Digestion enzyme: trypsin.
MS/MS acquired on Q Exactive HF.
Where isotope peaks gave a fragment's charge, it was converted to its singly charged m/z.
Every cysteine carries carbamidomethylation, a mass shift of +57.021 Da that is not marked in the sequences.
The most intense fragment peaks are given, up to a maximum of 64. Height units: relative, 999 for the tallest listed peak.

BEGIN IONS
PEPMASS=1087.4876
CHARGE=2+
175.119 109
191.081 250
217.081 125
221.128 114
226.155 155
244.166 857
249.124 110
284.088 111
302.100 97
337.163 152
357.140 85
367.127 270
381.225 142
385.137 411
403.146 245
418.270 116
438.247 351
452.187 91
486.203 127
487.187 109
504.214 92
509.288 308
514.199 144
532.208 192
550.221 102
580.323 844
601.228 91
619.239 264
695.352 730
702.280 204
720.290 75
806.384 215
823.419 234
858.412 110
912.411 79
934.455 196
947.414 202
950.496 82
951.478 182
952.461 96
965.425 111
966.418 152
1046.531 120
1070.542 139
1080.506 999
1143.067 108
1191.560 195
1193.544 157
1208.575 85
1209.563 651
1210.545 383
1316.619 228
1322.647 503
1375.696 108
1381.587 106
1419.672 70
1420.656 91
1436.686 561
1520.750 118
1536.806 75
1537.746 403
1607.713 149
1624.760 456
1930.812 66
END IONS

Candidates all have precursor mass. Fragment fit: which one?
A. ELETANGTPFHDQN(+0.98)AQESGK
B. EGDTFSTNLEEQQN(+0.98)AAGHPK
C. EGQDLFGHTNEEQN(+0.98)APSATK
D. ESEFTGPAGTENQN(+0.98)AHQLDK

B = EGDTFSTNLEEQQN(+0.98)AAGHPK.

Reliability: near certain, 99%
Assignments: 244.166 y2; 381.225 y3; 438.247 y4; 509.288 y5; 580.323 y6; 695.352 y7; 823.419 y8; 951.478 y9; 1080.506 y10; 1209.563 y11; 1322.647 y12; 1436.686 y13; 1537.746 y14; 1624.760 y15; 302.100 b3; 403.146 b4; 550.221 b5; 965.425 b9; 1930.812 b18; 226.155 y2-H2O; 806.384 y8-NH3; 934.455 y9-NH3; 1191.560 y11-H2O; 1419.672 y13-NH3; 1607.713 y15-NH3; 284.088 b3-H2O; 385.137 b4-H2O; 532.208 b5-H2O; 619.239 b6-H2O; 720.290 b7-H2O; 947.414 b9-H2O; 217.081 DT internal; 221.128 TF-CO internal; 249.124 TF internal; 337.163 AAGH internal